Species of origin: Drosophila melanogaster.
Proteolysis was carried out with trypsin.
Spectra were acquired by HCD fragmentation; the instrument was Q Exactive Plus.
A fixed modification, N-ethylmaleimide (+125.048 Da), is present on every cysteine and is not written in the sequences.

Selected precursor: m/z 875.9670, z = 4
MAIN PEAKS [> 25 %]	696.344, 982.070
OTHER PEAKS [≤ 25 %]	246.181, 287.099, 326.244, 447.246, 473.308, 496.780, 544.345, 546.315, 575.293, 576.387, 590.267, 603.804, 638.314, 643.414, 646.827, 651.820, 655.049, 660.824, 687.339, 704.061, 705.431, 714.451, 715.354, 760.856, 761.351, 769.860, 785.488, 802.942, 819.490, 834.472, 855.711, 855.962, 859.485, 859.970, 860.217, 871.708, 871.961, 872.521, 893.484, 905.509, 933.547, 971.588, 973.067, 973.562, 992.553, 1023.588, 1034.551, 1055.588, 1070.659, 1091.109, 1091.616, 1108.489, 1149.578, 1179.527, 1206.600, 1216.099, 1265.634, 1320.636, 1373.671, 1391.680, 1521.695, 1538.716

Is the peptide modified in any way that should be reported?
Yes, the peptide carries oxidation on M14.

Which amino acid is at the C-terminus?
Lysine, i.e. K.

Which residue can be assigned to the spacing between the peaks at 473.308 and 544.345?
Subtraction gives 71.037, which matches the residue mass of alanine (A) (71.037).

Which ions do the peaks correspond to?
982.070 [y19++], 696.344 [b13++], 872.521 [y9], 1055.588 [y20++], 1391.680 [b13], 1034.551 [b9], 660.824 [b12++], 859.970 [precursor-CH4SO++++], 860.217 [precursor-CH4SO++++ isotope], 714.451 [y7], 1320.636 [b12], 1538.716 [b14], 971.588 [y10], 1091.616 [y21++ isotope], 1206.600 [b11], 1149.578 [b10], 643.414 [y6], 905.509 [b8], 785.488 [y8], 544.345 [y5], 834.472 [b7], 819.490 [y16++], 687.339 [b13-H2O++], 326.244 [b3], 761.351 [b14-NH3++], 655.049 [y19+++], 1216.099 [b22++], 1091.109 [y21++], 769.860 [b14++], 933.547 [y18++], 973.562 [y19-NH3++], 473.308 [y4], 705.431 [b6], 1265.634 [b23++], 1023.588 [y20-CH4SO++], 651.820 [b12-H2O++], 576.387 [b5], 287.099 [int. DGN], 1070.659 [y11], 760.856 [b14-H2O++], 246.181 [y2], 704.061 [y20+++], 1373.671 [b13-H2O], 973.067 [y19-H2O++], 871.961 [precursor-NH3++++ isotope], 871.708 [precursor-NH3++++], 1521.695 [b14-NH3], 575.293 [b10++], 603.804 [b11++]

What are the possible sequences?
1. LVILHEEAEDGNAM[+15.9949]PDLSRPVQVVSAAVANLVK (confident, 99%)